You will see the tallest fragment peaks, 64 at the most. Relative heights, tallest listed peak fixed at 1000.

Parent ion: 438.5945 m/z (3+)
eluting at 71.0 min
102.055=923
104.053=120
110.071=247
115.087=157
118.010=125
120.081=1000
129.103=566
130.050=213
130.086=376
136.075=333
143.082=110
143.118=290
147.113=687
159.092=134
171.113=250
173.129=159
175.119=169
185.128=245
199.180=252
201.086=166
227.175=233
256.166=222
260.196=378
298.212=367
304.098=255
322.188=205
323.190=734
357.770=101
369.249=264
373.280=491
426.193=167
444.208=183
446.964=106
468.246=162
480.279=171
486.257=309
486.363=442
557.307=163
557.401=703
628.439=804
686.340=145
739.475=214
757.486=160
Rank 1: LGLSDAEAALLIK
Conf.: firm
Modified residues: none
Bonds covered: 9 of 12
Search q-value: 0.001
Observed mass: 1312.762 Da
Order taken from the database: L1-G2, L3-D5
Labelled peaks: 147.113 = y1, 260.196 = y2, 373.280 = y3, 486.363 = y4, 557.401 = y5, 628.439 = y6, 757.486 = y7, 171.113 = b2, 486.257 = b5, 686.340 = b7, 129.103 = y1-H2O, 130.086 = y1-NH3, 739.475 = y7-H2O, 468.246 = b5-H2O, 143.118 = a2, 115.087 = int. AA-CO, 143.082 = int. AA, 185.128 = int. AL, 199.180 = int. LL-CO, 201.086 = int. AE, 227.175 = int. LL, 256.166 = int. AAL, 298.212 = int. ALL, 369.249 = int. AALL, 102.055 = imm E

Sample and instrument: The sample was prepared from Maribacter sp. MAR_2009_72. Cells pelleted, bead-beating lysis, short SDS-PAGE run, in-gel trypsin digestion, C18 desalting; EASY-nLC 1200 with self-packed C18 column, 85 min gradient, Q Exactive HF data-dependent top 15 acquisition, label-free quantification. Experimental condition: strain: MAR_2009_72 (DSM 29384); material: cells; medium: HaHa_100V with 0.3 g/L casamino acids; treatment: galactose; dose: 2 g/L; time: harvest at OD600 0.25. The enzyme used for digestion was trypsin. Fragmentation by HCD; spectra measured on Q Exactive HF.